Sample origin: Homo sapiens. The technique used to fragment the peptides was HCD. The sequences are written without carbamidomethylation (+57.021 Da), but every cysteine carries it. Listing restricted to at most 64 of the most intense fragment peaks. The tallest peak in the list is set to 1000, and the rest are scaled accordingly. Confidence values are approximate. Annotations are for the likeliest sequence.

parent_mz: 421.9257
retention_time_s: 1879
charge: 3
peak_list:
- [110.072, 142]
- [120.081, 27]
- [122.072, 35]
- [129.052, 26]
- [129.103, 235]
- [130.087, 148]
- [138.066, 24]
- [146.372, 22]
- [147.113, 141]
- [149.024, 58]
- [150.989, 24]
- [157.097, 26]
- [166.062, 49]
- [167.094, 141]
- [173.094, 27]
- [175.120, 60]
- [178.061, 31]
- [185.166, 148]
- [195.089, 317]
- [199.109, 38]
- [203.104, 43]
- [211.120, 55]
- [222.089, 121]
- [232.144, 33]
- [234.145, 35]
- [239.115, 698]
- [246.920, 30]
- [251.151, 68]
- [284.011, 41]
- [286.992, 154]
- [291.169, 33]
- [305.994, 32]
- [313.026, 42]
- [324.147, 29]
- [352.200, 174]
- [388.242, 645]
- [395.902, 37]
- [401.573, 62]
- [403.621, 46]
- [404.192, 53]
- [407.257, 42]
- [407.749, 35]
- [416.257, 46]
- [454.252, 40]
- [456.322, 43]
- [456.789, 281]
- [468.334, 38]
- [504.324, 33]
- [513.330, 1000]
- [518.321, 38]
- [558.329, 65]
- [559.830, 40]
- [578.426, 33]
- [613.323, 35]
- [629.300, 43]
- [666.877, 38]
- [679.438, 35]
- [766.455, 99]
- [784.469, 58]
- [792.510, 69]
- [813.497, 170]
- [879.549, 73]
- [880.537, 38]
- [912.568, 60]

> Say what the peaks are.
147.113 -> y1; 234.145 -> y2; 291.169 -> y3; 558.329 -> y6; 813.497 -> y8; 407.257 -> y8++; 912.568 -> y9; 456.789 -> y9++; 513.330 -> y10++; 388.242 -> y11+++; 239.115 -> b2; 352.200 -> b3; 129.103 -> y1-H2O; 130.087 -> y1-NH3; 504.324 -> y10-H2O++; 211.120 -> a2; 251.151 -> int. HL; 468.334 -> int. LVVR; 110.072 -> immonium H

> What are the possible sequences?
  THLVVRPGLGSK: 99%